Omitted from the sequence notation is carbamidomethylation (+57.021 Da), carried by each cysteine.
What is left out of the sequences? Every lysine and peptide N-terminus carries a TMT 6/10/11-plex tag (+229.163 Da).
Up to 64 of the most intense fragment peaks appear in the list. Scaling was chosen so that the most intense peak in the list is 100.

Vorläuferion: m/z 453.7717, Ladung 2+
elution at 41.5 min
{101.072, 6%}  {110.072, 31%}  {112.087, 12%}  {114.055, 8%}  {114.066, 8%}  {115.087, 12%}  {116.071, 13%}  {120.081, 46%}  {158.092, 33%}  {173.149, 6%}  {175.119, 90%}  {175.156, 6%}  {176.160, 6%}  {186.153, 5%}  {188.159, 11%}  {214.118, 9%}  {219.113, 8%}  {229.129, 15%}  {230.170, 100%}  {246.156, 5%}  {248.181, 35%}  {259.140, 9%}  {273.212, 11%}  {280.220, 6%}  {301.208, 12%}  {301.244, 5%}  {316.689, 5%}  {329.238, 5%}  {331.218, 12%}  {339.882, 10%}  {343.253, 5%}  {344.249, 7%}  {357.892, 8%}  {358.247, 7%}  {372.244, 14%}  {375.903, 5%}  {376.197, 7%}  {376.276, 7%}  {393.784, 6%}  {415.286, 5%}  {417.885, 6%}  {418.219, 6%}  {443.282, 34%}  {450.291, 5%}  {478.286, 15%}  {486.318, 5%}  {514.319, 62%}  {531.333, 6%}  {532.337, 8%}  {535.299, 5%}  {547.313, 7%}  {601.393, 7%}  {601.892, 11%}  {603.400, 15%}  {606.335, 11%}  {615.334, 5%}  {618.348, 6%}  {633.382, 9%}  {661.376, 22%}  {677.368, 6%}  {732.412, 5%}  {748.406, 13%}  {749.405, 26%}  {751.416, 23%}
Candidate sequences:
1. AAAAFAR [0.99]
Mods: only the fixed ones
Bonds covered: 6 of 6
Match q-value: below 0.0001
Neutral mass: 905.529 Da
Stretches of unproven order: none
Fragment ions:
{101.072, 6%}(unknown)  {110.072, 31%}(unknown)  {112.087, 12%}(imm. R-NH3)  {114.055, 8%}(unknown)  {114.066, 8%}(unknown)  {115.087, 12%}(unknown)  {116.071, 13%}(unknown)  {120.081, 46%}(imm. F)  {158.092, 33%}(y1-NH3)  {173.149, 6%}(unknown)  {175.119, 90%}(y1)  {175.156, 6%}(unknown)  {176.160, 6%}(unknown)  {186.153, 5%}(unknown)  {188.159, 11%}(unknown)  {214.118, 9%}(internal AAA)  {219.113, 8%}(internal AF)  {229.129, 15%}(y2-NH3)  {230.170, 100%}(whole tag)  {246.156, 5%}(y2)  {248.181, 35%}(unknown)  {259.140, 9%}(unknown)  {273.212, 11%}(a1)  {280.220, 6%}(unknown)  {301.208, 12%}(b1)  {301.244, 5%}(unknown)  {316.689, 5%}(unknown)  {329.238, 5%}(unknown)  {331.218, 12%}(unknown)  {339.882, 10%}(unknown)  {343.253, 5%}(unknown)  {344.249, 7%}(a2)  {357.892, 8%}(unknown)  {358.247, 7%}(unknown)  {372.244, 14%}(b2)  {375.903, 5%}(unknown)  {376.197, 7%}(y3-NH3)  {376.276, 7%}(unknown)  {393.784, 6%}(unknown)  {415.286, 5%}(a3)  {417.885, 6%}(unknown)  {418.219, 6%}(unknown)  {443.282, 34%}(b3)  {450.291, 5%}(unknown)  {478.286, 15%}(unknown)  {486.318, 5%}(unknown)  {514.319, 62%}(b4)  {531.333, 6%}(unknown)  {532.337, 8%}(unknown)  {535.299, 5%}(y5)  {547.313, 7%}(unknown)  {601.393, 7%}(unknown)  {601.892, 11%}(unknown)  {603.400, 15%}(unknown)  {606.335, 11%}(y6)  {615.334, 5%}(unknown)  {618.348, 6%}(unknown)  {633.382, 9%}(unknown)  {661.376, 22%}(unknown)  {677.368, 6%}(unknown)  {732.412, 5%}(unknown)  {748.406, 13%}(unknown)  {749.405, 26%}(unknown)  {751.416, 23%}(unknown)

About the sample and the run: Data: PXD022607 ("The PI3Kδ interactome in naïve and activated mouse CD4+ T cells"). Source species: Mus musculus. The sample: material: CD4+ T cell blasts; extract: streptavidin affinity purification; mixed: p110δ-AviTag vs control pull-down, unstimulated vs TCR-stimulated. Protein cleavage by trypsin. The peptide ions were fragmented by HCD; the mass spectrometer was Q Exactive Plus.